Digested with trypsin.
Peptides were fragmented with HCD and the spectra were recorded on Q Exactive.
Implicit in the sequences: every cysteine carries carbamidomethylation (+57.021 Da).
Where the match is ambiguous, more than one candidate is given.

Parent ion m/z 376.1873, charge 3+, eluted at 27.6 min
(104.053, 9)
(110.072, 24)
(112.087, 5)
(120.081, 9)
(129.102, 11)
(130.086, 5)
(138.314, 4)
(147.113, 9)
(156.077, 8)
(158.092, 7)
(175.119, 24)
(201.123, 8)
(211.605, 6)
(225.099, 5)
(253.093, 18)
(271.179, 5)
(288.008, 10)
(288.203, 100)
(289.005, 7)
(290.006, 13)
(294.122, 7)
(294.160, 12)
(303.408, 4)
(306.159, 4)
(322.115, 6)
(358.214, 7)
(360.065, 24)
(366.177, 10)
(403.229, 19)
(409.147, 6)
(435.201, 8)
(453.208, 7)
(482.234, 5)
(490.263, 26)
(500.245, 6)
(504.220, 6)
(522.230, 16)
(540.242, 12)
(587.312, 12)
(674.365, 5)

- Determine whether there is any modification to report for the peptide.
  No, there is none to report.

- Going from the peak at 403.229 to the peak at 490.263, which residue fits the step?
  The observed gap, 87.034, agrees with the residue mass of serine (S), 87.032.

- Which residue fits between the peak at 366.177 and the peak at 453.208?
  gap=87.031; residue=serine (S); residue mass=87.032

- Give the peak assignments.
  immonium H 110.072, immonium R-NH3 112.087, y1-NH3 158.092, y1 175.119, a2 201.123, int. HS 225.099, int. DH 253.093, y2-NH3 271.179, y2 288.203, y5++ 294.160, b3 366.177, y3 403.229, b4-H2O 435.201, b4 453.208, y4 490.263, b5-H2O 522.230, b5 540.242, y5 587.312

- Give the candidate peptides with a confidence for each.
  LDHSSPSDLR - 99%

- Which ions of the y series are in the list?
  y1, y2, y3, y4 and y5.

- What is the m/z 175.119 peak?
  The peak at m/z 175.119 is the ion y1, which here means the last residue (R), charge 1+.

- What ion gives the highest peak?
  The signal at m/z 288.203 is annotated y2: the last 2 residues (LR), charge 1+.